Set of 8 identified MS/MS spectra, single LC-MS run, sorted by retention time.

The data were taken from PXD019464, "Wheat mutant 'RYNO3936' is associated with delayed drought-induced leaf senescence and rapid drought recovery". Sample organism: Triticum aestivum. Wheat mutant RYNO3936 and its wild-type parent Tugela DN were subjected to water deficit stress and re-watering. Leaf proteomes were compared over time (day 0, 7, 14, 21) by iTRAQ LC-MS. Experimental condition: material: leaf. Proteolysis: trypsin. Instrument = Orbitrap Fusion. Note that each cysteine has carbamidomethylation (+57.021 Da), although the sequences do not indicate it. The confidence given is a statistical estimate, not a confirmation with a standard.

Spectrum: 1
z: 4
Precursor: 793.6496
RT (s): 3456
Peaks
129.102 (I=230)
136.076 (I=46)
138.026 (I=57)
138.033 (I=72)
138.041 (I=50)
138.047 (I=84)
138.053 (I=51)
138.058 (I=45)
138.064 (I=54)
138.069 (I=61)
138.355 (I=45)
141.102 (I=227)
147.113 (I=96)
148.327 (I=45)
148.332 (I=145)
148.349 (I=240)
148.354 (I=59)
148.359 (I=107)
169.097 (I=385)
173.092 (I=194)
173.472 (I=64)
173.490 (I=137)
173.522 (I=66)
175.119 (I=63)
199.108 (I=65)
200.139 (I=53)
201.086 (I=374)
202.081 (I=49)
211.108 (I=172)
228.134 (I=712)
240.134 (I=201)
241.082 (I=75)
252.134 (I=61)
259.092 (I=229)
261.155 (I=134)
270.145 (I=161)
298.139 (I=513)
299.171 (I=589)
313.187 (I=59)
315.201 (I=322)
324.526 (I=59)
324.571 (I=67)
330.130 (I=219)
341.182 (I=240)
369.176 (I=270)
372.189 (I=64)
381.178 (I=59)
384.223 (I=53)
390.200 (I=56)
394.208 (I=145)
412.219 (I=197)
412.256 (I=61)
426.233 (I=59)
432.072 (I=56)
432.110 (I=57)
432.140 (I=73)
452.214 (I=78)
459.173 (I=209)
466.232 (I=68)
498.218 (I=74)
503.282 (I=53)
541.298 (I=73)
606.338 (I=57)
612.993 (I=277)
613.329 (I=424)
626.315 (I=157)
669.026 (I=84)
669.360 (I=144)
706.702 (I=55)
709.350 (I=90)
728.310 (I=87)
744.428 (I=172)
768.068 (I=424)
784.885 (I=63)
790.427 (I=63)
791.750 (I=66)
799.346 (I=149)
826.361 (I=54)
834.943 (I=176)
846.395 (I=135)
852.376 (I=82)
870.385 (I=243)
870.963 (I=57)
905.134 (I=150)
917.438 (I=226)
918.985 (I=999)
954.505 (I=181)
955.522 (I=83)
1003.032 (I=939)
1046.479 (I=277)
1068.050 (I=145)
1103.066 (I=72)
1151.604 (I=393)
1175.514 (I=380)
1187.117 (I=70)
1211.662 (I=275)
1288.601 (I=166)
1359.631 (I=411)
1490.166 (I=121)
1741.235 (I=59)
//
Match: AEEEPTAAAPAEPAPAAEEKPEAAVATKEPAK, 90%
Error: +2.3 ppm
Bond coverage: 15 of 31
Matched peaks: 129.10 is y1-H2O, 147.11 is y1, 173.09 is a2, 200.14 is y2-H2O, 201.09 is b2, 240.13 is internal AAP, 252.13 is internal PTA-H2O, 270.15 is internal PTA, 298.14 is internal PAE, 313.19 is internal AAVA, 315.20 is y3, 330.13 is b3, 341.18 is internal PTAA, 369.18 is internal APAE, 412.22 is internal PTAAA, 426.23 is y4-H2O, 459.17 is b4, 466.23 is internal PAEPA, 498.22 is internal PAAEE, 606.34 is y12++, 612.99 is y18+++, 613.33 is y18+++ M+1, 626.32 is internal PAAEEK, 669.03 is y20+++, 669.36 is y20+++ M+1, 728.31 is b7, 744.43 is y7, 768.07 is y23+++, 790.43 is y15-H2O++, 791.75 is y24+++, 799.35 is b8, 834.94 is y16++, 852.38 is b9-H2O, 870.39 is b9, 905.13 is y28+++, 918.99 is y18++, 954.51 is y19++, 1003.03 is y20++, 1103.07 is y22++, 1151.60 is y23++, 1187.12 is y24++, 1211.66 is y12
Probable second peptide in the scan: VQALEEANNDLENK/2 at m/z 793.89, with 228.13 is b2, 261.16 is y2, 299.17 is b3, 390.20 is y3, 412.26 is b4, 503.28 is y4, 541.30 is b5, 846.40 is y7, 917.44 is y8, 1046.48 is y9, 1175.51 is y10, 1288.60 is y11, 1359.63 is y12

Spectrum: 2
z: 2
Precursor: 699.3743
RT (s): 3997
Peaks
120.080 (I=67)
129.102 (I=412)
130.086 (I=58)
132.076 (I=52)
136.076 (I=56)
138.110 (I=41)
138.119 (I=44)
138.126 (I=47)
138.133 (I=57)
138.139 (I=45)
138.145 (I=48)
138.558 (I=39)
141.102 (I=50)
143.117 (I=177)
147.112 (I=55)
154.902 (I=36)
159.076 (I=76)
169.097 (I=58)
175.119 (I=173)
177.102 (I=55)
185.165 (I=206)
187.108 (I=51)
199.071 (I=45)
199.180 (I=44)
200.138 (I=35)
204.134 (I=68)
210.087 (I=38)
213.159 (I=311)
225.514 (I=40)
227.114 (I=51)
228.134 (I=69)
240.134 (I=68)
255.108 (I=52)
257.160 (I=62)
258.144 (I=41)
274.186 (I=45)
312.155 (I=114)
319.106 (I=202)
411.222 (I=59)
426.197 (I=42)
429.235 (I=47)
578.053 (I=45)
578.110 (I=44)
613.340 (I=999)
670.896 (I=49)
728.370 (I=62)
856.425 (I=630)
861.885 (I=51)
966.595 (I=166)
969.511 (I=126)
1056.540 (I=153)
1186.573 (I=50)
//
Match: VLESLGADPNNIR, 99%
Error: +2.1 ppm
Bond coverage: 7 of 12
Matched peaks: 175.12 is y1, 185.17 is a2, 200.14 is internal NI-CO, 213.16 is b2, 228.13 is internal NI, 240.13 is internal SLG-H2O, 258.14 is internal SLG, 411.22 is b4-H2O, 429.24 is b4, 613.34 is y5, 728.37 is y6, 856.43 is y8, 969.51 is y9, 1056.54 is y10

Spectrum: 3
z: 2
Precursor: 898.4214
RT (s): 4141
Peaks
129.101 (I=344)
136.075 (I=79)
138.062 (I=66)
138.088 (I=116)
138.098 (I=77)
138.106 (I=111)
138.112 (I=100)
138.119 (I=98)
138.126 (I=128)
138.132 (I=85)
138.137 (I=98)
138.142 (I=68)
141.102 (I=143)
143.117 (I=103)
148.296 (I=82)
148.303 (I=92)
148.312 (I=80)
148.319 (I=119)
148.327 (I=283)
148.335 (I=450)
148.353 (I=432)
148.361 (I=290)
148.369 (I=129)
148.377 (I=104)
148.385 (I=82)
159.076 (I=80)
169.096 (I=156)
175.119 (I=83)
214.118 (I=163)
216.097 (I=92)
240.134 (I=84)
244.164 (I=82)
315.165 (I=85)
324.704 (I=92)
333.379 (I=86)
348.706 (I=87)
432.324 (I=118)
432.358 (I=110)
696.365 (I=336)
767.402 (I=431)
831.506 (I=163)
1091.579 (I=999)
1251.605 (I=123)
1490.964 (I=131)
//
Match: VNTDDCPNIASTYGIR, 90%
Error: +4.2 ppm
Bond coverage: 7 of 15
Matched peaks: 136.08 is imm(Y), 175.12 is y1, 214.12 is b2, 315.17 is b3, 696.37 is y6, 767.40 is y7, 1091.58 is y10, 1251.61 is y11

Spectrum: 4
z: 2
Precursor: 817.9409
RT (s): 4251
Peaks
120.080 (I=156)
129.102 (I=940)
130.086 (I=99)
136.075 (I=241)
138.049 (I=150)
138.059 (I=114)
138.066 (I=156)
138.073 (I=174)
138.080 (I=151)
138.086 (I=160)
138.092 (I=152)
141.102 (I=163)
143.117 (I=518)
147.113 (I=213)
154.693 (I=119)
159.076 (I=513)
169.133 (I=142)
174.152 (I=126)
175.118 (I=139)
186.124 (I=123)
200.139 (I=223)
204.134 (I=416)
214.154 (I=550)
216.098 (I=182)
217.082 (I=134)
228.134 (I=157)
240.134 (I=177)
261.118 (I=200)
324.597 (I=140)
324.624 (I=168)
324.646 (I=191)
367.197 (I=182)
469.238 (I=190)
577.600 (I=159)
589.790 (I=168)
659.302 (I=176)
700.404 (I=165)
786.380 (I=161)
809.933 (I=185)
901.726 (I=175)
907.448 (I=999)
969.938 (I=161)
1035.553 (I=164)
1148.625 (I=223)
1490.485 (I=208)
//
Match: TGAGSLLKPLNSEYGK, 90%
Error: -0.2 ppm
Bond coverage: 7 of 15
Matched peaks: 129.10 is y1-H2O, 130.09 is y1-NH3, 136.08 is imm(Y), 147.11 is y1, 159.08 is b2, 186.12 is y2-H2O, 204.13 is y2, 216.10 is internal AGS, 367.20 is y3, 469.24 is b6-H2O, 907.45 is y8, 1035.55 is y9, 1148.63 is y10

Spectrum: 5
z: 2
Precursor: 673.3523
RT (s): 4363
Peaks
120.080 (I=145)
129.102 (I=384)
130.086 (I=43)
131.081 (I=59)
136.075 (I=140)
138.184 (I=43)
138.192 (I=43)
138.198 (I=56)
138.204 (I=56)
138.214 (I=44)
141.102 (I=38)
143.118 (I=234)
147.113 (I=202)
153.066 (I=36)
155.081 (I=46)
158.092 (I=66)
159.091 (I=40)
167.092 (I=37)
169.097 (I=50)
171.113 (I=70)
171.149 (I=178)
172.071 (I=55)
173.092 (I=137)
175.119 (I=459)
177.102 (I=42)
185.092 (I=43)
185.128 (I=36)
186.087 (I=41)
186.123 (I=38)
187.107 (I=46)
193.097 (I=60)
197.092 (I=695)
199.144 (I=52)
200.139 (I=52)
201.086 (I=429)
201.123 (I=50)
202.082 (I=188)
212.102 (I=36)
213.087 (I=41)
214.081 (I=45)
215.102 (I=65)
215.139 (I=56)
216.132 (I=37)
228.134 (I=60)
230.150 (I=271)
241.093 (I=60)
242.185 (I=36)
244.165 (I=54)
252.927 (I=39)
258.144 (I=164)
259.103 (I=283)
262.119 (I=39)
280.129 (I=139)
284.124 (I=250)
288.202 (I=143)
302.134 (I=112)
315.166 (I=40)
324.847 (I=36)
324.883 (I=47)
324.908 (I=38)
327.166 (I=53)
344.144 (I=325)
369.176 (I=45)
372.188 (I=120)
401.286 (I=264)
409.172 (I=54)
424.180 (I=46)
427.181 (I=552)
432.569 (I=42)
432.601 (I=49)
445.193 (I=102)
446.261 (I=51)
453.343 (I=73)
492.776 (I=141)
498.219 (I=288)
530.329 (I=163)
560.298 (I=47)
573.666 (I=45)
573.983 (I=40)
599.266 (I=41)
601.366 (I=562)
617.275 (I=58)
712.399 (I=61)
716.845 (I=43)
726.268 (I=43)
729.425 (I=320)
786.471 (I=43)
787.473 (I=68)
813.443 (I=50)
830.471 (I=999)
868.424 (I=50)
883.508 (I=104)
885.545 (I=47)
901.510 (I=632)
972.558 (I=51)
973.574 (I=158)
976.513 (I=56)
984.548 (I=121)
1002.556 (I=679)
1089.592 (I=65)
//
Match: [+42.0106]-TAETATQAELLR, 99%
Error: +1.1 ppm
Bond coverage: 10 of 11
Matched peaks: 155.08 is internal TA-H2O, 158.09 is y1-NH3, 173.09 is internal TA, 175.12 is y1, 187.11 is a2, 197.09 is b2-H2O, 201.09 is internal AE, 215.10 is b2, 284.12 is internal AET-H2O, 288.20 is y2, 302.13 is internal AET, 344.14 is b3, 372.19 is internal ATQA, 401.29 is y3, 427.18 is b4-H2O, 445.19 is b4, 492.78 is y9-H2O++, 498.22 is b5-H2O, 530.33 is y4, 599.27 is b6-H2O, 601.37 is y5, 617.28 is b6, 712.40 is y6-NH3, 729.43 is y6, 813.44 is y7-NH3, 830.47 is y7, 901.51 is y8, 984.55 is y9-H2O, 1002.56 is y9

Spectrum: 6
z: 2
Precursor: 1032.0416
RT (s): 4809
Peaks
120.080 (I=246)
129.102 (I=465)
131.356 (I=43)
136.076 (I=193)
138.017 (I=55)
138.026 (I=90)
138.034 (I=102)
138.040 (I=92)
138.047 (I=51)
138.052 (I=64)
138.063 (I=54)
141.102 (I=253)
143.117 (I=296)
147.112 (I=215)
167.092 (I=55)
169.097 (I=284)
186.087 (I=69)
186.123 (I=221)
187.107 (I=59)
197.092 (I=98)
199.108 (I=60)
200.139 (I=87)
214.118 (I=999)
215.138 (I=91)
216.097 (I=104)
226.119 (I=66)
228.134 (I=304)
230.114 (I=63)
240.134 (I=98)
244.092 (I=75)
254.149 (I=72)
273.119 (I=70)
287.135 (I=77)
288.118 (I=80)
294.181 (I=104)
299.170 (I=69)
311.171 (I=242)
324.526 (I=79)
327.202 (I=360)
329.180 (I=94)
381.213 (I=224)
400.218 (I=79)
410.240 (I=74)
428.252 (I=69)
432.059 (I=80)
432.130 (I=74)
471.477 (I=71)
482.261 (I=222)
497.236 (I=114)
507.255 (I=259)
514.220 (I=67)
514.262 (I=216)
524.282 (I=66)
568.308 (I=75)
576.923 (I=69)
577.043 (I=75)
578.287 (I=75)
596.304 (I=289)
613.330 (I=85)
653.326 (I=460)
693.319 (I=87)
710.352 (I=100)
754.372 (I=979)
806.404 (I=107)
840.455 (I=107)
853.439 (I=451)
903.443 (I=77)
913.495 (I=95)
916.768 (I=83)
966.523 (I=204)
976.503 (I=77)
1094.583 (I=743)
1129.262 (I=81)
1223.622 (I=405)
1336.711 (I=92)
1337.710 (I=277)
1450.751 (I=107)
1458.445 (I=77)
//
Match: VNLTNANLEGALVTGNTSFK, 99%
Error: -0.4 ppm
Bond coverage: 16 of 19
Matched peaks: 120.08 is imm(F), 129.10 is y1-H2O, 147.11 is y1, 186.09 is internal NA, 186.12 is a2, 197.09 is b2-NH3, 200.14 is internal NL-CO, 214.12 is b2, 215.14 is internal LT, 216.10 is internal TN, 228.13 is internal NL, 273.12 is internal TGN, 287.14 is internal TNA, 294.18 is y2, 299.17 is internal ANL, 311.17 is internal NLT-H2O, 327.20 is b3, 329.18 is internal NLT, 381.21 is y3, 400.22 is internal LTNA, 410.24 is b4-H2O, 428.25 is b4, 482.26 is y4, 524.28 is b5-H2O, 596.30 is y5, 613.33 is b6, 653.33 is y6, 710.35 is b7-NH3, 754.37 is y7, 840.46 is b8, 853.44 is y8, 966.52 is y9, 1094.58 is y11, 1223.62 is y12, 1336.71 is y13, 1450.75 is y14

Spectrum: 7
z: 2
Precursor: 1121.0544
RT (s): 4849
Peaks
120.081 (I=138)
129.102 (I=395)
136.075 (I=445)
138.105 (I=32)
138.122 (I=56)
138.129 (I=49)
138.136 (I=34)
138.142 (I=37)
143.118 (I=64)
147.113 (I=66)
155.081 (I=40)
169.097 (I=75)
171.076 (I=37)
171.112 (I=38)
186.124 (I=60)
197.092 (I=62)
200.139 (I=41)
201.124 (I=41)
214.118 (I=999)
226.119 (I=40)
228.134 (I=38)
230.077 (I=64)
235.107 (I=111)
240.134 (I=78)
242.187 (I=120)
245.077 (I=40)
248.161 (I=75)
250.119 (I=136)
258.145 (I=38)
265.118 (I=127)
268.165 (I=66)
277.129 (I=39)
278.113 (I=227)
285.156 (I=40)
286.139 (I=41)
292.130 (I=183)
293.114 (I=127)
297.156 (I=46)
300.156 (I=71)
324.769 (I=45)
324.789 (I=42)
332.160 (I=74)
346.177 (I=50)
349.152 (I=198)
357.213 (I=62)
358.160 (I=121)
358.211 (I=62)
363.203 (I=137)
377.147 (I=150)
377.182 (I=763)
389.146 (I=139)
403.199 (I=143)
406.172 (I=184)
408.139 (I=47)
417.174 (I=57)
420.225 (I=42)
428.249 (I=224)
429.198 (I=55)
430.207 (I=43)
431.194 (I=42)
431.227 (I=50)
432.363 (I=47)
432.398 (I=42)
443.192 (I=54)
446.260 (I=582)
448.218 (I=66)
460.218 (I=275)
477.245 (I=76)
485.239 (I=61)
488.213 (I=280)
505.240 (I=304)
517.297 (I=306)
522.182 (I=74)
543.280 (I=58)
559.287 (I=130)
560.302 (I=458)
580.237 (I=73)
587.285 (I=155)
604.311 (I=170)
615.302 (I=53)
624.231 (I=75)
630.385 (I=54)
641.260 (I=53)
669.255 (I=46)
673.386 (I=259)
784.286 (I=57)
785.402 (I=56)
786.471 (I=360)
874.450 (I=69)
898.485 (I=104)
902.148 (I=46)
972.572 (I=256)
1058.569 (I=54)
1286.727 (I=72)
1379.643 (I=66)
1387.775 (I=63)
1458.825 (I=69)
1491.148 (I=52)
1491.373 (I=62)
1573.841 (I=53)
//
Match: VNYAGVSTNNYALDEIKEVAA, 90%
Error: -0.8 ppm
Bond coverage: 9 of 20
Matched peaks: 136.08 is imm(Y), 186.12 is a2, 197.09 is b2-NH3, 214.12 is b2, 228.13 is internal AGV, 292.13 is internal YAG, 300.16 is internal ALD, 349.15 is internal NYA, 357.21 is internal KEV, 358.16 is internal LDE, 377.18 is b3, 406.17 is internal NYAG, 417.17 is internal STNN, 420.23 is a4, 428.25 is internal KEVA, 429.20 is internal ALDE, 430.21 is b4-H2O, 431.19 is b4-NH3, 448.22 is b4, 477.25 is a5, 488.21 is b5-NH3, 505.24 is b5, 517.30 is y5, 587.29 is b6-NH3, 604.31 is b6, 630.39 is y6, 874.45 is y8, 1058.57 is y10
Probable second peptide in the scan: YEDNFDATSNLSVIINPTTK/2 at m/z 1121.55, with 147.11 is y1, 248.16 is y2, 293.11 is b2, 408.14 is b3, 446.26 is y4, 522.18 is b4, 560.30 is y5, 669.26 is b5, 673.39 is y6, 786.47 is y7, 972.57 is y9, 1286.73 is y12, 1387.78 is y13, 1573.84 is y15

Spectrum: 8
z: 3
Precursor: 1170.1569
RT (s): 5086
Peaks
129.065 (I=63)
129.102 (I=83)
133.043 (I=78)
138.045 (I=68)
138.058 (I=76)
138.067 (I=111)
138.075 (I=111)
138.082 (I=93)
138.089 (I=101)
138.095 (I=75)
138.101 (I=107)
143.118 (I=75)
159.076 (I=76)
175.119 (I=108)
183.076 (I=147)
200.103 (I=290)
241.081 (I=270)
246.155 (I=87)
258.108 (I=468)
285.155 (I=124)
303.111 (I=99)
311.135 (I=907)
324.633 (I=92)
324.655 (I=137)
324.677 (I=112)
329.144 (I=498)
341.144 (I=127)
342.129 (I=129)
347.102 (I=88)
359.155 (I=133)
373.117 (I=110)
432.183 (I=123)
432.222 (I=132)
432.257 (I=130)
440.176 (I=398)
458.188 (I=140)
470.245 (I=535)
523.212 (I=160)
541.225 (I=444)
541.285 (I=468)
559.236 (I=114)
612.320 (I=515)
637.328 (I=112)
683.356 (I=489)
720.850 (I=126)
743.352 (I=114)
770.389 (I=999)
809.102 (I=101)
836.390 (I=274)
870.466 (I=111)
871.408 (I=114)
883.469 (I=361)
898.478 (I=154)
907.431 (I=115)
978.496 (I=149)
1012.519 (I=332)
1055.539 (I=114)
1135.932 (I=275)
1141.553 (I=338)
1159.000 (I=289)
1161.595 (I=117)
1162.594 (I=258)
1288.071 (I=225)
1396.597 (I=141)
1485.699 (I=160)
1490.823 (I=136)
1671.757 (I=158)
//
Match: EAQETCSEDAASGECAAAWDEVEELSAAASHAR, 90%
Error: +1.8 ppm
Bond coverage: 15 of 32
Matched peaks: 133.04 is imm(C(cam)), 159.08 is internal AS, 175.12 is y1, 183.08 is b2-H2O, 200.10 is internal AQ, 246.16 is y2, 258.11 is internal QE, 303.11 is internal CAA, 311.14 is b3-H2O, 329.14 is b3, 341.14 is internal QET-H2O, 347.10 is internal GEC, 359.16 is internal QET, 440.18 is b4-H2O, 458.19 is b4, 470.25 is y4, 541.23 is b5-H2O, 541.29 is y5, 559.24 is b5, 612.32 is y6, 683.36 is y7, 770.39 is y8, 871.41 is y16++, 883.47 is y9, 1012.52 is y10, 1141.55 is y11, 1159.00 is y22++
Probable second peptide in the scan: VGQAIDKDDLAAAGDVLGPASDAPWVQNVNAAFSK/3 at m/z 1170.92, with 285.16 is b3, 637.33 is y6, 978.50 is y9, 1055.54 is b10